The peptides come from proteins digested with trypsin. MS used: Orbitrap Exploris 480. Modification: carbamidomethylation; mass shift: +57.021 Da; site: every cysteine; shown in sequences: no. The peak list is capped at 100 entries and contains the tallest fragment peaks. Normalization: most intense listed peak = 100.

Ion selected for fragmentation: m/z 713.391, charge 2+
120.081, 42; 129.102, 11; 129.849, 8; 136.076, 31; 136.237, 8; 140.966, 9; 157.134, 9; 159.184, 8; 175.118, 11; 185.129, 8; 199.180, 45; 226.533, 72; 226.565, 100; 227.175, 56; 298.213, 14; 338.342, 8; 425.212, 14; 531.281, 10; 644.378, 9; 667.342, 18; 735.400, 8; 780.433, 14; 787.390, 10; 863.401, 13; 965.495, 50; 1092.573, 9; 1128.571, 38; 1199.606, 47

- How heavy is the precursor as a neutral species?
  1424.767 Da, i.e. (m/z − 1.00728) × 2.

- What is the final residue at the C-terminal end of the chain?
  Arginine (R).

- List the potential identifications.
  * ILAYGQLLESYR [0.99]

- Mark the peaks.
  136.076 Y immonium, 157.134 int. LA-CO, 175.118 y1, 185.129 int. LA, 199.180 a2, 227.175 b2, 298.213 b3, 425.212 y3, 667.342 y5, 780.433 y6, 965.495 y8, 1128.571 y9, 1199.606 y10

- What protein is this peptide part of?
  PCI domain-containing protein (FOMPIDRAFT_1125247, S8E6C6, Fomitopsis schrenkii), residues 298 to 309.